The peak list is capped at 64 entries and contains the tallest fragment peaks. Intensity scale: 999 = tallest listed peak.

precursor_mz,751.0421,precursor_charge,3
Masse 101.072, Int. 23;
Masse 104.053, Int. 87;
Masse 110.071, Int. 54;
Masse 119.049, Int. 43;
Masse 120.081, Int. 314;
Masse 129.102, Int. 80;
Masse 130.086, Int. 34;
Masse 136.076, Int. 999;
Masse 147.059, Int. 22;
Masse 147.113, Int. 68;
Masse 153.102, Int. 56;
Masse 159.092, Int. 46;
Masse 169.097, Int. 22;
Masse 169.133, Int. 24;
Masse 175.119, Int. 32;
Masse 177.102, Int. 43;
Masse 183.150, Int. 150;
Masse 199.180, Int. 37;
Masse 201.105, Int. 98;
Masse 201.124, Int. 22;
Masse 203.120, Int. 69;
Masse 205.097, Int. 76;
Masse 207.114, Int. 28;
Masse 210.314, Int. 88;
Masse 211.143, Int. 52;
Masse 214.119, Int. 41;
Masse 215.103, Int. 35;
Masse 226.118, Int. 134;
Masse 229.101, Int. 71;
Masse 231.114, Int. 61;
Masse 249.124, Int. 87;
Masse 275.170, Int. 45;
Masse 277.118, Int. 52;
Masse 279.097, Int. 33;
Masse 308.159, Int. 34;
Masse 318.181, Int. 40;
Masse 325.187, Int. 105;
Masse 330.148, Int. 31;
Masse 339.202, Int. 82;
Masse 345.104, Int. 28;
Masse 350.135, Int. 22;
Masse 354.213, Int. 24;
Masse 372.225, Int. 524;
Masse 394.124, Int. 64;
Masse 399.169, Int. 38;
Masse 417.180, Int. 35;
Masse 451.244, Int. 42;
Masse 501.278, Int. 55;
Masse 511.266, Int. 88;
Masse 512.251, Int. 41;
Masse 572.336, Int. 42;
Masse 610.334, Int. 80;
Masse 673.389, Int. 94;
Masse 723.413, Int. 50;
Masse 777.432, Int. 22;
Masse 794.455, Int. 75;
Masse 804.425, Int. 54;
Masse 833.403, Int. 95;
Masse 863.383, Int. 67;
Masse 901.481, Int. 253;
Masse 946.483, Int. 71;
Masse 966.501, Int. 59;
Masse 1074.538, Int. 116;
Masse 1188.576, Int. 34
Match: NPLWVLAYDDYPMTSIPQK (confidence 0.99)
Elemental formula: C105H155N23O30S
Mass error: +0.6 ppm
Explained intensity: 67%
Cleavages seen: 12 of 18
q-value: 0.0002
Protein: Probable quorum-quenching lactonase YtnP (ytnP, O34760)
Protein positions: 221-239
Observed mass: 2250.104 Da
Fragment ions: imm(Y) = 136.076, y3 = 372.225, y8 = 901.481, internal PL-CO = 183.150, internal PQ = 226.118, b3 = 325.187, internal PM-CO = 201.105, y6 = 673.389, b4 = 511.266, imm(M) = 104.053, internal IPQ = 339.202, b5 = 610.334, y1-H2O = 129.102, b7 = 794.455, internal PM = 229.101, y1 = 147.113, internal YDD = 394.124, y7 = 804.425, internal PL = 211.143, b6 = 723.413, imm(W) = 159.092, y2 = 275.170, y8++ = 451.244, y5 = 572.336, internal PMTS = 417.180, b3-NH3 = 308.159, y1-NH3 = 130.086, internal YD = 279.097, internal PMT = 330.148, y3-H2O = 354.213, imm(Q) = 101.072, b7-NH3 = 777.432, internal SI = 201.124, internal AYD = 350.135

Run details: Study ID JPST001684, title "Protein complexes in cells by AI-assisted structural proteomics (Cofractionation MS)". The sample analysed here came from Bacillus subtilis subsp. subtilis str. 168. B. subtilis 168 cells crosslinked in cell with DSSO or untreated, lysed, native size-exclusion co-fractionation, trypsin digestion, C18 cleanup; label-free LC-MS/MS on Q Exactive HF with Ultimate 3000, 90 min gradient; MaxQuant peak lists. The sample: strain: 168. The digestion used trypsin.